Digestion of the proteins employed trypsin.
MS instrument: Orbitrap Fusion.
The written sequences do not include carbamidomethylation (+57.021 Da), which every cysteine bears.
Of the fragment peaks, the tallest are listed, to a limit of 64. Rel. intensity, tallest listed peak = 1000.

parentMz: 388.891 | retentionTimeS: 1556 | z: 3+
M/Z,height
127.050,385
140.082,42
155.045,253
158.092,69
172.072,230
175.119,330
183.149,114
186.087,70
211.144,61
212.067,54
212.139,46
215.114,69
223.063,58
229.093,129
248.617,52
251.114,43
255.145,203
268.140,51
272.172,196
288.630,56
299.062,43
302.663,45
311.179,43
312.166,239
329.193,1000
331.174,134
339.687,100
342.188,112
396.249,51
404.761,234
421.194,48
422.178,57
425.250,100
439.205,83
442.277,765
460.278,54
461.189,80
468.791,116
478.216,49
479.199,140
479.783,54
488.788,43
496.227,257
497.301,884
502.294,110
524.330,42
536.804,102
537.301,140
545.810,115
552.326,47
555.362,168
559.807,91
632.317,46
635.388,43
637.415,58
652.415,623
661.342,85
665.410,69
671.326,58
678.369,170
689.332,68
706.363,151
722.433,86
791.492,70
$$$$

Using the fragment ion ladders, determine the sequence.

The precursor's neutral mass is 1163.651 Da, given m/z 388.891 and charge 3+.

y series from the C-terminal end, starting value H2O + H+ (19.018):
y1 175.119: +156.101 = R
y2 272.172: +97.053 = P
y3 329.193: +57.021 = G
y4 442.277: +113.084 = L/I
y5 555.362: +113.085 = L/I
y6 652.415: +97.053 = P
Final y -> MH+: 512.24 = an unassigned stretch

Reading from the N-terminal end, the b series starts at a proton (1.007):
b2 172.072: +171.065 = a gap that fits G + N (order open)
b3 229.093: +57.021 = G

From b 229.093, y 652.415 and the neutral mass: 284.16 = a gap that fits Q + R (order open)

What the steps support is {171.065}G{284.16}PLLGPR; they leave the rest open. Any L could be I.

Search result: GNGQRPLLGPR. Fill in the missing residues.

GN accounts for the 171.065 gap (calc. 171.064).
QR accounts for the 284.16 gap (calc. 284.160).
The peptide's calculated mass is 1163.652 Da.

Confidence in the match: 99%
Marked peaks:
- 155.045: b2-NH3
- 158.092: y1-NH3
- 172.072: b2
- 175.119: y1
- 183.149: int. PL-CO
- 186.087: int. GQ
- 211.144: int. PL
- 212.067: b3-NH3
- 229.093: b3
- 248.617: b5-NH3++
- 255.145: y2-NH3
- 272.172: y2
- 312.166: y3-NH3
- 329.193: y3
- 342.188: int. GQR
- 396.249: y7-NH3++
- 404.761: y7++
- 425.250: y4-NH3
- 442.277: y4
- 460.278: y8-NH3++
- 468.791: y8++
- 488.788: y9-NH3++
- 496.227: b5-NH3
- 497.301: y9++
- 545.810: y10-NH3++
- 555.362: y5
- 635.388: y6-NH3
- 652.415: y6
- 706.363: b7-NH3
- 791.492: y7-NH3